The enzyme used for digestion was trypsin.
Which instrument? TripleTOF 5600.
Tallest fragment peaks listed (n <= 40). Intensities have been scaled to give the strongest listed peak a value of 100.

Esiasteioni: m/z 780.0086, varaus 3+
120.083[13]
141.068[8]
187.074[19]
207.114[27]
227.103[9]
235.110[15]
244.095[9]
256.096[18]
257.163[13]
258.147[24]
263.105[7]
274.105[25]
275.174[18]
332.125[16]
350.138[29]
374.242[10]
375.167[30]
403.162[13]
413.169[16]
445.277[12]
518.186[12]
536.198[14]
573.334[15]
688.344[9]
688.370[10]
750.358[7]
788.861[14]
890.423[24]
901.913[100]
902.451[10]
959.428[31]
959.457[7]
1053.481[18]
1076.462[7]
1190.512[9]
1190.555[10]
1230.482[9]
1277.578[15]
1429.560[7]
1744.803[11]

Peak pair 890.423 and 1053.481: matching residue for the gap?
The peaks are 163.058 apart, matching tyrosine (Y) with residue mass 163.063.

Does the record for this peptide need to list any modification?
No modifications to list.

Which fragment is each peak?
275.174 is y2 +QK, 374.242 is y3 +V, 445.277 is y4 +A, 573.334 is y6 +GA, 688.370 is y7 +D, 890.423 is y9 +SD, 1053.481 is y10 +Y, 1190.555 is y11 +H, 1277.578 is y12 +S, 788.861 is y15^2+ +ADL, 901.913 is y17^2+ +PE, 959.428 is y18^2+ +D, 1076.462 is y20^2+ +SF, 187.074 is b2 +AD, 274.105 is b3 +S, 536.198 is b5 +FD, 257.163 is y2-H2O, 258.147 is y2-NH3, 256.096 is b3-H2O, 403.162 is b4-H2O, 518.186 is b5-H2O, 207.114 is internal SF-CO, 227.103 is internal PE, 235.110 is internal SF, 244.095 is internal DGA, 263.105 is internal FD, 332.125 is internal DSF-H2O, 350.138 is internal DSF, 413.169 is internal DPEA, 120.083 is imm(F)

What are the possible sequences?
ADSFDPEADLSHYSDDGAAVQK [99%]

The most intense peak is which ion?
The peak at m/z 901.913 comes from y17^2+, that is, the last 17 residues (PEADLSHYSDDGAAVQK), charge 2+.

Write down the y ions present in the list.
y2, y3, y4, y6, y7, y9, y10, y11, y12, y15, y17, y18 and y20.